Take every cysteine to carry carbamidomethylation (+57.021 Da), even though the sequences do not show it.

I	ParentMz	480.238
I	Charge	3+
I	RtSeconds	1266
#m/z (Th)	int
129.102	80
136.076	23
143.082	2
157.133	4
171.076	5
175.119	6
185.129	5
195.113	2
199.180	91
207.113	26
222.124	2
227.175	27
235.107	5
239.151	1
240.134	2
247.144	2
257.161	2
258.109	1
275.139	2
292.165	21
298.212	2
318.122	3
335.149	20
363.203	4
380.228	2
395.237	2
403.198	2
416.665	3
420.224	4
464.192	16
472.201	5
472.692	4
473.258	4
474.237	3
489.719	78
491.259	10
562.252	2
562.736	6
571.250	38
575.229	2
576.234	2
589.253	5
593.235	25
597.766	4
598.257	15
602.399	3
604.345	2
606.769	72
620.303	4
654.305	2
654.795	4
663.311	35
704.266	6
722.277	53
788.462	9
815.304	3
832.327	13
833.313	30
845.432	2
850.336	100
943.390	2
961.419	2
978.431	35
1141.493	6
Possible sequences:
- LLAYKQEEECR	0.99
Elemental formula: C61H99N17O21S | Intensity explained: 84% | Precursor neutral mass: 1437.692 Da
Annotation:
- y6, 850.336
- a2, 199.180
- y7^2, 489.719
- y9^2, 606.769
- y5, 722.277
- y8^2, 571.250
- y7, 978.431
- y10^2, 663.311
- y6-NH3, 833.313
- b2, 227.175
- AY-CO internal, 207.113
- y4, 593.235
- Y immonium, 136.076
- YK internal, 292.165
- y2, 335.149
- y3, 464.192
- y9-NH3^2, 598.257
- y6-H2O, 832.327
- AYKQ internal, 491.259
- y8-NH3^2, 562.736
- y1, 175.119
- y8, 1141.493
- y5-H2O, 704.266
- AY internal, 235.107
- LA internal, 185.129
- y10-NH3^2, 654.795
- y9-H2O^2, 597.766
- YKQ internal, 420.224
- AYK internal, 363.203
- LA-CO internal, 157.133
- y2-NH3, 318.122
- y6-H2O^2, 416.665
- p-H2O^3, 474.237
- b3, 298.212
- y4-H2O, 575.229
- y10-H2O^2, 654.305
- KQ internal, 257.161
- QE internal, 258.109

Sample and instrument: Sample details: run type: standard. Ion dissociation was performed by HCD. Source: synthetic peptides.